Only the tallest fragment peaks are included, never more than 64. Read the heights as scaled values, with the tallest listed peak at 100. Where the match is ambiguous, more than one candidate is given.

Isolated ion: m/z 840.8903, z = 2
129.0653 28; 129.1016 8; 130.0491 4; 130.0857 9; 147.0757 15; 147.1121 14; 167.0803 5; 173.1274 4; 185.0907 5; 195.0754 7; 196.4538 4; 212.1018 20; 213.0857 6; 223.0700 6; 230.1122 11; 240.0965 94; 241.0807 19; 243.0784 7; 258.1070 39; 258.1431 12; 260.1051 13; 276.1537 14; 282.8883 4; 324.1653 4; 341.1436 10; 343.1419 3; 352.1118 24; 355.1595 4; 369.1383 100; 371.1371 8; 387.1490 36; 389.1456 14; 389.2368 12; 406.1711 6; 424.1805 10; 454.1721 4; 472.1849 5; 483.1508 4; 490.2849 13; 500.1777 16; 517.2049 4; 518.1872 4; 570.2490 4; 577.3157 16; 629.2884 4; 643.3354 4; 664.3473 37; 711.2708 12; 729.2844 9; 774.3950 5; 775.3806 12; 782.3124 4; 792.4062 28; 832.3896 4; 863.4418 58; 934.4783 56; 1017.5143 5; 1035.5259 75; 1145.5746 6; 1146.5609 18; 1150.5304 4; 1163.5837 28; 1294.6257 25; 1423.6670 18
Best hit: EQEMQTAAQSSTLEK, high, 99%
Formula: C67H113N19O29S
Calculated monoisotopic mass: 1679.7672 Da
Cleavages seen: 13 of 14
Measured neutral mass: 1679.766 Da
Order taken from the database: E1-Q2
Peak annotations:
129.0653 28 "?"; 129.1016 8 "y1-H2O"; 130.0491 4 "?"; 130.0857 9 "y1-NH3"; 147.0757 15 "?"; 147.1121 14 "y1"; 167.0803 5 "?"; 173.1274 4 "?"; 185.0907 5 "?"; 195.0754 7 "?"; 196.4538 4 "?"; 212.1018 20 "?"; 213.0857 6 "?"; 223.0700 6 "?"; 230.1122 11 "a2"; 240.0965 94 "b2-H2O"; 241.0807 19 "b2-NH3"; 243.0784 7 "?"; 258.1070 39 "b2"; 258.1431 12 "y2-H2O"; 260.1051 13 "int MQ"; 276.1537 14 "y2"; 282.8883 4 "?"; 324.1653 4 "?"; 341.1436 10 "?"; 343.1419 3 "?"; 352.1118 24 "?"; 355.1595 4 "?"; 369.1383 100 "b3-H2O"; 371.1371 8 "int QEM-H2O"; 387.1490 36 "b3"; 389.1456 14 "int QEM"; 389.2368 12 "y3"; 406.1711 6 "?"; 424.1805 10 "?"; 454.1721 4 "?"; 472.1849 5 "?"; 483.1508 4 "?"; 490.2849 13 "y4"; 500.1777 16 "b4-H2O"; 517.2049 4 "int QEMQ"; 518.1872 4 "b4"; 570.2490 4 "?"; 577.3157 16 "y5"; 629.2884 4 "?"; 643.3354 4 "?"; 664.3473 37 "y6"; 711.2708 12 "?"; 729.2844 9 "b6-H2O"; 774.3950 5 "y7-H2O"; 775.3806 12 "y7-NH3"; 782.3124 4 "?"; 792.4062 28 "y7"; 832.3896 4 "?"; 863.4418 58 "y8"; 934.4783 56 "y9"; 1017.5143 5 "y10-H2O"; 1035.5259 75 "y10"; 1145.5746 6 "y11-H2O"; 1146.5609 18 "y11-NH3"; 1150.5304 4 "?"; 1163.5837 28 "y11"; 1294.6257 25 "y12"; 1423.6670 18 "y13"

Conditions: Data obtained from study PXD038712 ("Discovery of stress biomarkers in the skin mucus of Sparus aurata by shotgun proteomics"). Species of origin: Sparus aurata. Gilthead seabream were exposed to mild and more intense levels of different stressors (overcrowding, repeated net-handling, hypoxia) in triplicate tanks, with four fish per tank sampled. Skin mucus proteomes were profiled by shotgun proteomics to find minimally invasive stress biomarkers and stress-related pathway changes. Sample details: material: skin mucus; treatment: hypoxia. Proteins were proteolysed with trypsin. Acquired on Q Exactive.